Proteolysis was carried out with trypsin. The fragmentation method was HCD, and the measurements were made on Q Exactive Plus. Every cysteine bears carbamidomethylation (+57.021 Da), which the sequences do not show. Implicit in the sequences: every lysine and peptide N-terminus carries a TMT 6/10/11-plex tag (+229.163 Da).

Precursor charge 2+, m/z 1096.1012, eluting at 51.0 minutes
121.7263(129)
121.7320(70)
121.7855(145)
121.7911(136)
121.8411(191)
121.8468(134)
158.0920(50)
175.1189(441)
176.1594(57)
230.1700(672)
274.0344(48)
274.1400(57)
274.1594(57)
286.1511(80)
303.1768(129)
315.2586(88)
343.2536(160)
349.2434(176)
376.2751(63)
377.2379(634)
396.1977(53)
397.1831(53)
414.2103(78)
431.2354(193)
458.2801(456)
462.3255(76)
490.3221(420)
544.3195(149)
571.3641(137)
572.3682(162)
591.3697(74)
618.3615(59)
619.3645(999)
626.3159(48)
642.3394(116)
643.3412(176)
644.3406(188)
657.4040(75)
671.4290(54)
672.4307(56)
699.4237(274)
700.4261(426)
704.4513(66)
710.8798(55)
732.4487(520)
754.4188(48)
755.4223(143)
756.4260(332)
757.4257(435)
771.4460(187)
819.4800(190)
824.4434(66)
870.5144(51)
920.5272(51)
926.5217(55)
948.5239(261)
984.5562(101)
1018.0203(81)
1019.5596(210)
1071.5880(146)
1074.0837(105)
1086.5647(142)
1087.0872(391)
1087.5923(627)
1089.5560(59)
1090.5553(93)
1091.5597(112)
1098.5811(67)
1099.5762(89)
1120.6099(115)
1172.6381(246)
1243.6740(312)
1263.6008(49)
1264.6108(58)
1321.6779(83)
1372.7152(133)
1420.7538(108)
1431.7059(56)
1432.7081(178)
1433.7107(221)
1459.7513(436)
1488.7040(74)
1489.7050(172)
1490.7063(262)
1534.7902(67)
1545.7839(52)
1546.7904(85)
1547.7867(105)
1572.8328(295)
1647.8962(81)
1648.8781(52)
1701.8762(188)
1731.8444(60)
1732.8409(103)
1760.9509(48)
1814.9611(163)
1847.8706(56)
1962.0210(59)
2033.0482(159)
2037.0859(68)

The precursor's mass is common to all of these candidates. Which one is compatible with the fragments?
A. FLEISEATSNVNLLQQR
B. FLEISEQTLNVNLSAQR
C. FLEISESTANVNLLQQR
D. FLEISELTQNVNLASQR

Choose A, FLEISEATSNVNLLQQR.

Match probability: 0.99
Explained peaks:
ion	m/z
y1	175.1189
y2	303.1768
y3	431.2354
y4	544.3195
y5	657.4040
y6	771.4460
y7	870.5144
y8	984.5562
y9	1071.5880
y10	1172.6381
y11	1243.6740
y12	1372.7152
y13	1459.7513
y14	1572.8328
y15	1701.8762
y16	1814.9611
b1	377.2379
b2	490.3221
b3	619.3645
b4	732.4487
b5	819.4800
b6	948.5239
b7	1019.5596
b8	1120.6099
b10	1321.6779
b11	1420.7538
b12	1534.7902
b14	1760.9509
y1-NH3	158.0920
y2-NH3	286.1511
y3-NH3	414.2103
y6-NH3	754.4188
a1	349.2434
a2	462.3255
a3	591.3697
a4	704.4513
a6	920.5272
prec-H2O++	1087.0872
prec-NH3++	1087.5923
cleaved tag	230.1700